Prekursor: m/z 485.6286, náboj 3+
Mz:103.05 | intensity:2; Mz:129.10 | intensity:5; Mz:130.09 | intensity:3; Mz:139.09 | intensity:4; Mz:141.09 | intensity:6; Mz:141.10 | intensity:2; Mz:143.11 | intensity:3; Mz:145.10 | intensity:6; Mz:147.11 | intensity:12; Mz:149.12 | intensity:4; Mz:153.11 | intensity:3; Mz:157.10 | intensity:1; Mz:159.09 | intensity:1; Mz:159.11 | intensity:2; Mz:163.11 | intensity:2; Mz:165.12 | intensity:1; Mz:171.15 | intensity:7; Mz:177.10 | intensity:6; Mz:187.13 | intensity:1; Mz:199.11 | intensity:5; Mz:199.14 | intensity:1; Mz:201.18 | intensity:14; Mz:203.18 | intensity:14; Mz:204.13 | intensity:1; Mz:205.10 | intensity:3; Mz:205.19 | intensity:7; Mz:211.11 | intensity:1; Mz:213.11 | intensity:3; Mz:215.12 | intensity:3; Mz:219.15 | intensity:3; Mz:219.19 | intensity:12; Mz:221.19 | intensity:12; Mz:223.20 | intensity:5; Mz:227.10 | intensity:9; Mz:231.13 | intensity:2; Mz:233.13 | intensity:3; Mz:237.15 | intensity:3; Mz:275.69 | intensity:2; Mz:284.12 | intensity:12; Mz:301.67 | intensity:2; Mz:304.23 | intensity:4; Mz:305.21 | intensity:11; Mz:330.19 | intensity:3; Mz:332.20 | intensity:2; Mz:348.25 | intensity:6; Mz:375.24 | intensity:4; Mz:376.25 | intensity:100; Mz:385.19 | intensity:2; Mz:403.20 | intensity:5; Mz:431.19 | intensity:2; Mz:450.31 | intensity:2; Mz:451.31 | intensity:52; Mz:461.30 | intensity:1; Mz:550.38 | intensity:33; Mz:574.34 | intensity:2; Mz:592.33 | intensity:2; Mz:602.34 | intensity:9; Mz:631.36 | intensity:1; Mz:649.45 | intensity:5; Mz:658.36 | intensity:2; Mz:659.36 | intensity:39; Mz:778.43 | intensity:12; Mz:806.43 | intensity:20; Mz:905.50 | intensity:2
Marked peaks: y1+ +K[+304.2054] = 451.31, y2+ +V = 550.38, y2++ = 275.69, y3+ +V = 649.45, b1+ +[+304.2054]-A = 376.25, b3+ +PE = 602.34, b4+ +G = 659.36, b5+ +F = 806.43, b6+ +V = 905.50, a1+ = 348.25, a5+ = 778.43, int VV-CO = 171.15, int GF-CO = 177.10, int PE-CO = 199.11, int VV = 199.14, int GF = 205.10, int PE = 227.10, int PEG = 284.12, int PEGF = 431.19, cleaved tag = 305.21
Candidate: [+304.2054]-APEGFVVK[+304.2054] [confident, 99%]
Chemical formula: C54[13C]14H111N15[15N]2O17
Precursor mass error: -7.9 ppm
Share of listed intensity explained: 66%
Backbone bonds with an ion: 6 of 7
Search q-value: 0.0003
Residues whose order the peaks leave open: P2-E3

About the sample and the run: This sample is of Capra hircus origin. Experimental condition: strain: Anhui white goat; material: ovary; itraq mix: prepubertal and pubertal ovaries. Digested with trypsin. Instrument | Q Exactive HF.